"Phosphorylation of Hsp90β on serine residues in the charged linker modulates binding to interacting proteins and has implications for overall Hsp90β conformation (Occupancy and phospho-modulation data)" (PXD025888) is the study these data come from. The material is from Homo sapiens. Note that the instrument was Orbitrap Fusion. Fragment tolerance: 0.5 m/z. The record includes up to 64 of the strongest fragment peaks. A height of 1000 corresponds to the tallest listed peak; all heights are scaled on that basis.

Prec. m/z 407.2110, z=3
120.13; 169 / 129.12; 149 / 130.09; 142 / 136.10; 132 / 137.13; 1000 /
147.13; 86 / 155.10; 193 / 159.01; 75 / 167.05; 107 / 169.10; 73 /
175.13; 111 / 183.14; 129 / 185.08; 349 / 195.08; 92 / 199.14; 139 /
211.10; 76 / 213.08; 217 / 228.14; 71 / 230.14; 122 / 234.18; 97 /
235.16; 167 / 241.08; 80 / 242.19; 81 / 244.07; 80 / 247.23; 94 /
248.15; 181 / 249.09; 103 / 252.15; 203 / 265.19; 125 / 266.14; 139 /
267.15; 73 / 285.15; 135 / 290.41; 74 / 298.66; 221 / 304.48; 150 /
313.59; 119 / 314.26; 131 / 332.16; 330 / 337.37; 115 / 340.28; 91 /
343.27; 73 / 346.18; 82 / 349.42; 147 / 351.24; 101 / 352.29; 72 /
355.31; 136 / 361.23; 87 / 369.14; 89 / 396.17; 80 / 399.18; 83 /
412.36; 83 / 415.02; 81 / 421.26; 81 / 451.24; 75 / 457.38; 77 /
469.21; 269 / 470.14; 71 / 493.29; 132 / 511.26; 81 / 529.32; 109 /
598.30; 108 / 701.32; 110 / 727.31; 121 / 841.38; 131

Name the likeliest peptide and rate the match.
EK[+8.0142]LNEEHFR[+10.0083]
Posterior probability: 99%

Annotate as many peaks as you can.
185.08 y1 | 332.16 y2 | 469.21 y3 | 248.15 b2-H2O | 120.13 Imm-F | 235.16 y3^2+ | 266.14 b2 | 493.29 b4 | 841.38 y6 | 727.31 y5 | 598.30 y4 | 167.05 y1-H2O or y2^2+ | 351.24 a3 | 247.23 b4^2+ | 361.23 b3-H2O | 421.26 y6^2+ | 451.24 y3-H2O | 470.14 y3 iso1

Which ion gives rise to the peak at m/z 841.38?
m/z 841.38 is assigned as y6, that is, the last 6 residues (NEEHFR), charge 1+.